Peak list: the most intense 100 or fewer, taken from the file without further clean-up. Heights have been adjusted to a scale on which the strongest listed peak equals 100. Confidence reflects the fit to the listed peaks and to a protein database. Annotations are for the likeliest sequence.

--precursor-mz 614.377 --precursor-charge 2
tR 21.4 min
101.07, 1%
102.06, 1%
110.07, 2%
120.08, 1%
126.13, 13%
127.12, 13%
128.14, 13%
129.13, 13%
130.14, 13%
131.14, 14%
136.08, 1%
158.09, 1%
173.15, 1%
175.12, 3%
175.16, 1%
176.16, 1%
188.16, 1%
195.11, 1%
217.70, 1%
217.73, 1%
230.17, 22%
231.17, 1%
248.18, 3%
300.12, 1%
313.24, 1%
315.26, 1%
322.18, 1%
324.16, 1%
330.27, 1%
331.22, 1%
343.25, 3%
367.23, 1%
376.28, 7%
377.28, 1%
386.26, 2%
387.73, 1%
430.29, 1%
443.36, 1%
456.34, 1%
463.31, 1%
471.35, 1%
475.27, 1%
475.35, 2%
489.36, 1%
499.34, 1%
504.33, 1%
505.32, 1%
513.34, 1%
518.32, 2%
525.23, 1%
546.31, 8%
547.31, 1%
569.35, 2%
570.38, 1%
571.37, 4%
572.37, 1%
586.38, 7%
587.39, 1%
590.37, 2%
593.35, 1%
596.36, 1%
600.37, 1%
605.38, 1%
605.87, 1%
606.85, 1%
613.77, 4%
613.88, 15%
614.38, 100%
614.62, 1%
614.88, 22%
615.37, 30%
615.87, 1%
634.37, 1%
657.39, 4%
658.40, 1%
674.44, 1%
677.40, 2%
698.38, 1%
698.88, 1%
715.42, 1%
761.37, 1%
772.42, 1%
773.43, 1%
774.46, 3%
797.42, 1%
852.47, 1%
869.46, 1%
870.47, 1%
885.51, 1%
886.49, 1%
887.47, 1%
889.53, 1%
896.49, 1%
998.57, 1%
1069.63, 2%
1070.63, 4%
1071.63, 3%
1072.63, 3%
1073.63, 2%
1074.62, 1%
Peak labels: imm(H) = 110.07, reporter = 126.13, reporter = 127.12, reporter = 128.14, reporter = 129.13, reporter = 130.14, reporter = 131.14, cleaved tag = 230.17, cleaved tag isotope = 231.17, a1 = 315.26, b1 = 343.25, y1 = 376.28, y1 isotope = 377.28, b2 = 456.34, y2 = 513.34, b3 = 571.37, b3 isotope = 572.37, y3 = 600.37, parent-H2O++ = 605.38, parent-NH3++ = 605.87, parent++ = 614.38, parent++ isotope = 614.88, y4 = 657.39, y4 isotope = 658.40, b5 = 715.42, y5 = 772.42, y5 isotope = 773.43, b6 = 852.47, y6 = 885.51
Hits:
#1 (+229.16)-LIDGSHK(+229.16) (0.99)
Modified residues: a TMT 6/10/11-plex tag on the N-terminus and a TMT 6/10/11-plex tag on K7
Elemental formula: C49[13C]8H96N12[15N]2O15
Theoretical neutral mass: 1226.7389 Da
Intensity explained: 64%
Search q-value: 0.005
Observed mass: 1226.739 Da

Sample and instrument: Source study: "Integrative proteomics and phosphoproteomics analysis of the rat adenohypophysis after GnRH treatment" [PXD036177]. Taxon: Rattus norvegicus. The sample: material: adenohypophysis; multiplexed conditions: negative control and GnRH (gonadorelin) treated. Proteins were digested with trypsin. Run on Q Exactive HF, fragmented with HCD.